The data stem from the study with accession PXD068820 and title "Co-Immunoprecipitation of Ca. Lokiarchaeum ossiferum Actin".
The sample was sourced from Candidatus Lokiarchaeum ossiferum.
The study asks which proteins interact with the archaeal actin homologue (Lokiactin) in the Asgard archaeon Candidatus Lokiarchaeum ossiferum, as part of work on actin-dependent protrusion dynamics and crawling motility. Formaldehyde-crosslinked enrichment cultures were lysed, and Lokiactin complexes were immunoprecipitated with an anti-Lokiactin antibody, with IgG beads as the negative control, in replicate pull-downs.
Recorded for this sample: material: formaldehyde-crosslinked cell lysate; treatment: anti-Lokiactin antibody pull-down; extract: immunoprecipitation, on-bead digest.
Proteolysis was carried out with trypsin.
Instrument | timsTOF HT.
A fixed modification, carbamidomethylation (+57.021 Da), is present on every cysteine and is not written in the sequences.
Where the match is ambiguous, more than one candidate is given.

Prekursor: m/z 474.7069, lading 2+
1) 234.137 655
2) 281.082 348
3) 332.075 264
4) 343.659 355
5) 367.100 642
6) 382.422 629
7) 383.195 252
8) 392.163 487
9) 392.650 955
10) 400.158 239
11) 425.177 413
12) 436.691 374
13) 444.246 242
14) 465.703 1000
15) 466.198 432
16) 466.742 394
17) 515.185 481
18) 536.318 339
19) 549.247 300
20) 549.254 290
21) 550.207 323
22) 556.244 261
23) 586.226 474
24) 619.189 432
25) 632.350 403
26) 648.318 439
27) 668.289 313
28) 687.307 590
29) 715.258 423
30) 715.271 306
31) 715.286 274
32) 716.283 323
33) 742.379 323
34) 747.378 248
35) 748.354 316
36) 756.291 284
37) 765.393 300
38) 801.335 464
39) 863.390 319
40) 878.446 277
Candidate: FDHDAESK
Estimated probability: 99%
Also possible: none found
Modified residues: none
Molecular formula: C40H57N11O16
Calculated mass: 947.3985 Da
Mass error: +0.8 ppm
Matched intensity: 36%
Bond coverage: 6 of 7
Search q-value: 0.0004
Measured neutral mass: 947.399 Da
Order not fixed by the main ion series: S7-K8
Marked peaks: 465.70 -> precursor-H2O++ | 392.65 -> b7-H2O++ | 392.16 -> y7-H2O++ | 515.19 -> b4 | 586.23 -> b5 | 801.34 -> y7 | 466.20 -> precursor-NH3++ | 343.66 -> y6++ | 668.29 -> y6-H2O | 715.27 -> b6 | 549.25 -> y5 | 400.16 -> b3